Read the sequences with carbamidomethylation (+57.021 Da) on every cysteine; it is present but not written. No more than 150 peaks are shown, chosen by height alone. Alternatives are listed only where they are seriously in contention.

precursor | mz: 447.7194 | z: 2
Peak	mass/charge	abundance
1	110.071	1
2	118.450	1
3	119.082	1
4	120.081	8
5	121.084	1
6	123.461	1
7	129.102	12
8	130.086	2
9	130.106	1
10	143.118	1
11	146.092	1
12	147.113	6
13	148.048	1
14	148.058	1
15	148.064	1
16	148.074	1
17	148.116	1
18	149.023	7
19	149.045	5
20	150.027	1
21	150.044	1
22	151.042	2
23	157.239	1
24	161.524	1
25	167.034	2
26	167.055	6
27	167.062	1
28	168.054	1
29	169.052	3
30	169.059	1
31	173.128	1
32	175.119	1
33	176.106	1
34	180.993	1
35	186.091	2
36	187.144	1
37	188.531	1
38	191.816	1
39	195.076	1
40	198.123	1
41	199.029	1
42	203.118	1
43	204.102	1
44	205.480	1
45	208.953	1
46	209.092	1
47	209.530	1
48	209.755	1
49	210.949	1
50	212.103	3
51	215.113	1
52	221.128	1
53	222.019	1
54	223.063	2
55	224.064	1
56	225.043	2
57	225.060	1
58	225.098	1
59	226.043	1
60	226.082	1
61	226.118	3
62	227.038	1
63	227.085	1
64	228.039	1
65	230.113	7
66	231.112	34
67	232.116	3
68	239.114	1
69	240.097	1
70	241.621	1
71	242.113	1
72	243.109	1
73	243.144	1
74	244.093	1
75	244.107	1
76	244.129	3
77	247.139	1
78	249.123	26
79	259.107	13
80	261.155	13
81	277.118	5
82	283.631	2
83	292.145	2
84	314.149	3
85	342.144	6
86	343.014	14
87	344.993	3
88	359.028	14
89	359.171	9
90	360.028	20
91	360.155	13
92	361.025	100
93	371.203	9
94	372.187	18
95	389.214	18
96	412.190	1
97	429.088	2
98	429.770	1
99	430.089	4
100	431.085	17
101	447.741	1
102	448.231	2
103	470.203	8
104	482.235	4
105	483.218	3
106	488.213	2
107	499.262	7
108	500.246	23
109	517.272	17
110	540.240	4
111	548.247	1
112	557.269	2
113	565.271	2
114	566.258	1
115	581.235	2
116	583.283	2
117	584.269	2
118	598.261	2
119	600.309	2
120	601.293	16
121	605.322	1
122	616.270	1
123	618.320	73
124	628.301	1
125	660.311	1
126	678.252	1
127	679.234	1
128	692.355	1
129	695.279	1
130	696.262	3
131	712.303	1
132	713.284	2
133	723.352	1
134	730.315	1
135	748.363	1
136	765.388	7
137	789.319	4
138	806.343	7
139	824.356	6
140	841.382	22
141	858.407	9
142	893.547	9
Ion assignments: 147.113 y1 +K | 261.155 y2 +N | 389.214 y3 +Q | 517.272 y4 +Q | 618.320 y5 +T | 765.388 y6 +F | 277.118 b2 +EF | 129.102 y1-H2O | 130.086 y1-NH3 | 243.144 y2-H2O | 244.129 y2-NH3 | 371.203 y3-H2O | 372.187 y3-NH3 | 499.262 y4-H2O | 500.246 y4-NH3 | 600.309 y5-H2O | 601.293 y5-NH3 | 748.363 y6-NH3 | 259.107 b2-H2O | 360.155 b3-H2O | 488.213 b4-H2O | 616.270 b5-H2O | 730.315 b6-H2O | 249.123 a2 | 120.081 F immonium | 121.084 F immonium iso1 | 130.106 y1-H2O iso1
Putative peptide: EFTQQNK (prob. 0.99)
Formula: C38H59N11O14
Error: -0.1 ppm
Matched intensity: 42%
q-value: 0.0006
Protein match: Acetyl-CoA carboxylase 1 (Acaca, Q5SWU9)
Position in protein: 1309-1315
Neutral mass: 893.424 Da
Residues whose order the peaks leave open: none

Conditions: Origin (species): Mus musculus. Recorded for this sample: material: CD4+ effector T cells; extract: Strep-Tactin affinity purification of PD-1 complexes. Proteins were subjected to digestion with trypsin. Note that the instrument was Orbitrap Fusion Lumos. Fragments with a clear isotope pattern were recalculated as singly charged ions.